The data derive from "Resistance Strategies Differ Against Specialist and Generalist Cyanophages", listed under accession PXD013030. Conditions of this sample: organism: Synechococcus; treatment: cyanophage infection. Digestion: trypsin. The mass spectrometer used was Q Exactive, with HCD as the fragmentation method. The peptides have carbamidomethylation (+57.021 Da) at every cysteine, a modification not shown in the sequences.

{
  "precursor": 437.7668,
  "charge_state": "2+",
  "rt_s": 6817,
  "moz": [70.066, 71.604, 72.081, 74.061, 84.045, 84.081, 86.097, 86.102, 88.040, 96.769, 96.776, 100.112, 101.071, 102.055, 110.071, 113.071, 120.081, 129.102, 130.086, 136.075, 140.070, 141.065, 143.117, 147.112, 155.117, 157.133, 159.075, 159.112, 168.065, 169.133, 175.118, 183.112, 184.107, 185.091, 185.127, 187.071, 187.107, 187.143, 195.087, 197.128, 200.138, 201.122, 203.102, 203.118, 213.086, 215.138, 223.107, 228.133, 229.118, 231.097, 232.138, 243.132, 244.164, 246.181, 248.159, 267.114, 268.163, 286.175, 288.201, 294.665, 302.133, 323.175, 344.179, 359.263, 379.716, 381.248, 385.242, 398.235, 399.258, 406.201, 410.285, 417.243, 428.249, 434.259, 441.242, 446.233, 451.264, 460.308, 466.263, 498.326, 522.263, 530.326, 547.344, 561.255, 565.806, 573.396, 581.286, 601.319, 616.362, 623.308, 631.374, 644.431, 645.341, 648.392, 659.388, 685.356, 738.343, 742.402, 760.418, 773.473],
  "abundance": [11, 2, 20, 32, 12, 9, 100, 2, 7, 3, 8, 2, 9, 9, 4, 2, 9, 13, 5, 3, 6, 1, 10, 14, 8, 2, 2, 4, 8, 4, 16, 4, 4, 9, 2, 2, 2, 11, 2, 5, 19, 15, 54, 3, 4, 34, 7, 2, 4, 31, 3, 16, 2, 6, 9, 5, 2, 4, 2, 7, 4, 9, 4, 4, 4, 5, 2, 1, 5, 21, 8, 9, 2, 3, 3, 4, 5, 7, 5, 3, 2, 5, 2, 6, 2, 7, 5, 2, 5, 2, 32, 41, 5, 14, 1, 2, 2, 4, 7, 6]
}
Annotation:
| m/z | ion |
|---|---|
| 147.112 | y1 +K |
| 246.181 | y2 +V |
| 359.263 | y3 +L |
| 460.308 | y4 +T |
| 573.396 | y5 +L |
| 644.431 | y6 +A |
| 773.473 | y7 +E |
| 231.097 | b2 +TE |
| 302.133 | b3 +A |
| 129.102 | y1-H2O |
| 130.086 | y1-NH3 |
| 213.086 | b2-H2O |
| 74.061 | a1 |
| 203.102 | a2 |
| 268.163 | ALT-H2O internal |
| 286.175 | ALT internal |
| 399.258 | ALTL internal |
| 72.081 | imm. V |
| 84.045 | imm. E-H2O |
| 84.081 | imm. K-NH3 |
| 86.097 | imm. L/I |
| 102.055 | imm. E |
Sequences that fit:
#1 TEALTLVK (confidence 0.99)
Molecular formula: C39H71N9O13
Calculated mass: 873.5171 Da
Precursor error: +2.2 ppm
Matched intensity: 45%
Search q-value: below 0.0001
Precursor neutral mass: 873.519 Da
Order taken from the database: none